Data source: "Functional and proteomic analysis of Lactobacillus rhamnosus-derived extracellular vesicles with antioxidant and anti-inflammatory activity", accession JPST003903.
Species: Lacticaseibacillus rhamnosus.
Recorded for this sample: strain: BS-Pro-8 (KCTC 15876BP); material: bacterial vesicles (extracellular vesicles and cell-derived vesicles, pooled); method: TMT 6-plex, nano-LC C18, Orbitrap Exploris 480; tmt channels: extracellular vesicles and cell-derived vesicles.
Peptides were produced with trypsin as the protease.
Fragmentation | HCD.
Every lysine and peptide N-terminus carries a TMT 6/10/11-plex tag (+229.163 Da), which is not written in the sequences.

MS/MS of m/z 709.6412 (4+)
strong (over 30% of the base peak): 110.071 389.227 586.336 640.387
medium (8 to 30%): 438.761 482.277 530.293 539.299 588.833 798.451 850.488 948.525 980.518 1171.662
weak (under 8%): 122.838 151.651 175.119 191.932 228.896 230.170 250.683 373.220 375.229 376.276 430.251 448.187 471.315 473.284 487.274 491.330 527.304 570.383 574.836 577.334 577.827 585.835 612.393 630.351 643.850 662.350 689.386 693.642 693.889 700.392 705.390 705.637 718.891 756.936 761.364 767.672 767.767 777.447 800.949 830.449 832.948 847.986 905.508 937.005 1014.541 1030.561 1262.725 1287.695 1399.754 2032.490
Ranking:
* EAPIHVSNVM(+15.99)LLDPETNKPTR, probability 99%
Formula: C118[13C]8H209N31[15N]2O38S; Monoisotopic mass: 2834.5366 Da; Precursor mass error: -0.3 ppm; Share of listed intensity explained: 80%; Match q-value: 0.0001; From protein: Large ribosomal subunit protein uL24 (rplX, J7M422); Location: 60-80; Species: Lacticaseibacillus rhamnosus; Observed mass: 2834.536 Da; Order taken from the database: E1-A2, P14-E15, T16-K18, P19-T20
Peaks accounted for: immonium H 110.071; y1 175.119; cleaved tag 230.170; y3 373.220; b5++ 389.227; b2 430.251; b6++ 438.761; internal SNVM(+15.99) 448.187; y6++ 473.284; b7++ 482.277; b3 527.304; b8-H2O++ 530.293; b8++ 539.299; y8-H2O++ 577.334; y8-NH3++ 577.827; y8++ 586.336; b9++ 588.833; a4 612.393; b4 640.387; y9++ 643.850; b10++ 662.350; precursor-CH4SO++++ 693.642; precursor-CH4SO++++ isotope 693.889; y10++ 700.392; precursor-NH3++++ 705.390; precursor-NH3++++ isotope 705.637; b11++ 718.891; y11++ 756.936; b5 777.447; y12-CH4SO++ 798.451; y12++ 830.449; b13++ 832.948; y14++ 937.005; y15-CH4SO++ 948.525; y15++ 980.518; y8 1171.662